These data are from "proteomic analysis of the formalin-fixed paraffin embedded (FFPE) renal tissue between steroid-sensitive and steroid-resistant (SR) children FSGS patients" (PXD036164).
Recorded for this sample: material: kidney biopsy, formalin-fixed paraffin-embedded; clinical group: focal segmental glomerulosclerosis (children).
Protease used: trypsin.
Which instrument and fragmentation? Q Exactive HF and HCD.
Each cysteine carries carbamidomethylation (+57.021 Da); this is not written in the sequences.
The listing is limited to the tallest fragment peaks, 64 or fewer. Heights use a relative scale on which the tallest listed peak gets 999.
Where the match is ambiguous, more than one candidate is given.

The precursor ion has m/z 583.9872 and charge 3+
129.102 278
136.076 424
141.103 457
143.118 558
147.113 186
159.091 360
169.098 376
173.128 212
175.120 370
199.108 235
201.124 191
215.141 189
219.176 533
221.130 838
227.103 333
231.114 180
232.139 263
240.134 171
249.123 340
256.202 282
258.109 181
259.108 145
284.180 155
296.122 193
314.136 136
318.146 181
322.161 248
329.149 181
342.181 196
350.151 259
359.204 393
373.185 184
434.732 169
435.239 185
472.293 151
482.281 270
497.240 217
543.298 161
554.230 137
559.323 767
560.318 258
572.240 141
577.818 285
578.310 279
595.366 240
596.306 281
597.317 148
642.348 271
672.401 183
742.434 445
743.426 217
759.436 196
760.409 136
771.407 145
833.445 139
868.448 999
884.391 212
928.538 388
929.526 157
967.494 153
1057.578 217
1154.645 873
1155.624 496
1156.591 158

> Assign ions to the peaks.
mz,ion
175.120,y1 +R
232.139,y2 +G
482.281,y4 +HL
595.366,y5 +L
742.434,y6 +F
928.538,y8 +SV
1057.578,y9 +E
1154.645,y10 +P
577.818,y10^2
169.098,b2 +PA
240.134,b3 +A
497.240,b6 +GAE
596.306,b7 +V
141.103,a2
578.310,parent-17^3
258.109,internal-GAE
296.122,internal-PES-18
314.136,internal-PES

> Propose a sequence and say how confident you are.
PAAGAEVPESVFLHLGR (confidence 99%)

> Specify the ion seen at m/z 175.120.
m/z 175.120, ion y1, the last residue (R), charge 1+.

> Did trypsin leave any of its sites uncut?
The peptide contains none.

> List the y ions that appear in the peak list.
y1, y2, y4, y5, y6, y8, y9 and y10.